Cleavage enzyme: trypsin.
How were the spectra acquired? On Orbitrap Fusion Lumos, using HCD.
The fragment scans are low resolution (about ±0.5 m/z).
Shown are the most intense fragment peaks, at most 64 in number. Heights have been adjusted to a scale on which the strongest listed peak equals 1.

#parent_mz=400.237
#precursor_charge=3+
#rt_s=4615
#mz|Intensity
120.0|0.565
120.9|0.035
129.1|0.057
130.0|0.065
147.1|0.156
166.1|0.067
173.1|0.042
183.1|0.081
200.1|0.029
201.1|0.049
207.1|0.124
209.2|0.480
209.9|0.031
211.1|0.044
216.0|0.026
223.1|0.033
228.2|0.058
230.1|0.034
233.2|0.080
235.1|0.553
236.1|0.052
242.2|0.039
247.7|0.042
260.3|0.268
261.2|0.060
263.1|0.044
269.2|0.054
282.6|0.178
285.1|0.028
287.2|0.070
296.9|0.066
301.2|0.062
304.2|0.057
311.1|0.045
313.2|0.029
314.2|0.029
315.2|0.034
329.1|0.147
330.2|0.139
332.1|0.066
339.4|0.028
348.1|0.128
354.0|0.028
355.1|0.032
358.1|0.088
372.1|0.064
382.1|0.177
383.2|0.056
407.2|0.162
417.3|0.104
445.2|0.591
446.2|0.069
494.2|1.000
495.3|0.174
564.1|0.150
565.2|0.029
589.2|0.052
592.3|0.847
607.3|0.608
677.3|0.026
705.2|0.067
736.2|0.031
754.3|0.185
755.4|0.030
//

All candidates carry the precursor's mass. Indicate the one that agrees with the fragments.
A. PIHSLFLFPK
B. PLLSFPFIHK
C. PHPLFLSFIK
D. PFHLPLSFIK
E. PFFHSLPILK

C, i.e. PHPLFLSFIK. Per candidate, the matched b and y ions number 4 for A, 2 for B, 16 for C, 12 for D and 3 for E.

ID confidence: 0.99
Fragment assignments:
120.0  imm. F
147.1  y_1
207.1  a_2
235.1  b_2
260.3  y_2
332.1  b_3
407.2  y_3
417.3  a_4
445.2  b_4
446.2  b_4+i
494.2  y_4
495.3  y_4+i
592.3  b_5
607.3  y_5
754.3  y_6
755.4  y_6+i